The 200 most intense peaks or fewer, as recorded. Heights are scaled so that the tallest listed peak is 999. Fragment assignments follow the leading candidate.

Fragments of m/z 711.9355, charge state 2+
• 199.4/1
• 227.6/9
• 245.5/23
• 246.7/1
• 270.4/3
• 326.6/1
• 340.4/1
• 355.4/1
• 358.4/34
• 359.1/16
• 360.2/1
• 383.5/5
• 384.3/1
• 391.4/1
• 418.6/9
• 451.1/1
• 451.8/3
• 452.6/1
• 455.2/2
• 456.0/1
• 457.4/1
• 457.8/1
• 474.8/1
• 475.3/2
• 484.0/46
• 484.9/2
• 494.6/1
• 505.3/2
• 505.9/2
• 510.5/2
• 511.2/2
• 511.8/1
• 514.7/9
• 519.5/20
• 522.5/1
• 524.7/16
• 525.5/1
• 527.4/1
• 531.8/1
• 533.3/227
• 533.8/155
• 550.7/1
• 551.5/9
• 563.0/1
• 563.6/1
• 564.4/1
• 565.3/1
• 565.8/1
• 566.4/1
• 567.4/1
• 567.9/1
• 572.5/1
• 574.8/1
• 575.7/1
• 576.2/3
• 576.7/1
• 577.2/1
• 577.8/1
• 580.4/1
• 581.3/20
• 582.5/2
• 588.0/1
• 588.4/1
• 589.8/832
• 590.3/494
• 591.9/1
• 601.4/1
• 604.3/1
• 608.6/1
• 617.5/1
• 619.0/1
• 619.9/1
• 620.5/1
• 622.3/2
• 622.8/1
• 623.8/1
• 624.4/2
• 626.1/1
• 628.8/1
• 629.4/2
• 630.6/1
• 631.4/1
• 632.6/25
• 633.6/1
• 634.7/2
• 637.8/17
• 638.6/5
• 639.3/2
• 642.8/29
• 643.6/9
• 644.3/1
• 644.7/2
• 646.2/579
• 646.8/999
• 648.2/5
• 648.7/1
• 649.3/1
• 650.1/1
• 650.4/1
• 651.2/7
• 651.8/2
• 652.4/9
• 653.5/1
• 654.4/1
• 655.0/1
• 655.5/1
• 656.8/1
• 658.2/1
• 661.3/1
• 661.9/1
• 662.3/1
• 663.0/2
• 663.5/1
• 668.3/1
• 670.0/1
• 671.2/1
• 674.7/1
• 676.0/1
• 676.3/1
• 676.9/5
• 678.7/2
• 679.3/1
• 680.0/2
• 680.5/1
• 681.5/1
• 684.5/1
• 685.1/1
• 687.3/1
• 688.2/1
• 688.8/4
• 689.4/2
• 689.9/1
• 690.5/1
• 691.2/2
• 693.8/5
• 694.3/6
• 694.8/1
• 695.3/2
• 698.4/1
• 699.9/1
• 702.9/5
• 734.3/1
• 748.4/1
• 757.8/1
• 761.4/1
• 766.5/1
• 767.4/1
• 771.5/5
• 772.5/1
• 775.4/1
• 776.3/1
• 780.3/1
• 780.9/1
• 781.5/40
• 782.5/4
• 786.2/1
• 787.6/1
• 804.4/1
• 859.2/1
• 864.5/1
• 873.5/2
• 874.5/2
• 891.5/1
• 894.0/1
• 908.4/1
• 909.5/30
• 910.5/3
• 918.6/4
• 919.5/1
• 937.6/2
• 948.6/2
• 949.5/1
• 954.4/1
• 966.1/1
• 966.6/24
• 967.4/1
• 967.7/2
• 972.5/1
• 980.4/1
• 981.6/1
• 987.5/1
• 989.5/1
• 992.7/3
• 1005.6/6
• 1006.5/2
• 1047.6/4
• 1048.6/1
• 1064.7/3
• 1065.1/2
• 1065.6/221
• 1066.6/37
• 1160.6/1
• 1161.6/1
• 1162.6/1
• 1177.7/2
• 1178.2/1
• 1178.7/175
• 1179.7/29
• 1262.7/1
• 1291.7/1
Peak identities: y3 (358.4), b4 (781.5), b4 13C (782.5), b5 (909.5), b5 13C (910.5), b6 (966.6), b7 (1065.6), b7 13C (1066.6), b8 (1178.7), b8 13C (1179.7)
Candidate sequences:
1. [TMTpro]-LSFEQGVLIL (0.85)
Modifications: a TMTpro tag on the N-terminus; Calculated monoisotopic mass: 1421.8455 Da; Precursor mass error: +7.7 ppm; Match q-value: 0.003; Observed mass: 1421.856 Da; Termini: one end was not made by the enzyme

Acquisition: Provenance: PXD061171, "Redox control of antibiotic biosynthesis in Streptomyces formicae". The biological source of the sample is Streptomyces formicae. Sample conditions: material: whole-cell biomass; medium: SFM agar; time: 5 days growth. Cleavage enzyme: trypsin. Measured on Orbitrap Eclipse (CID). Fragment tolerance: 0.5 m/z.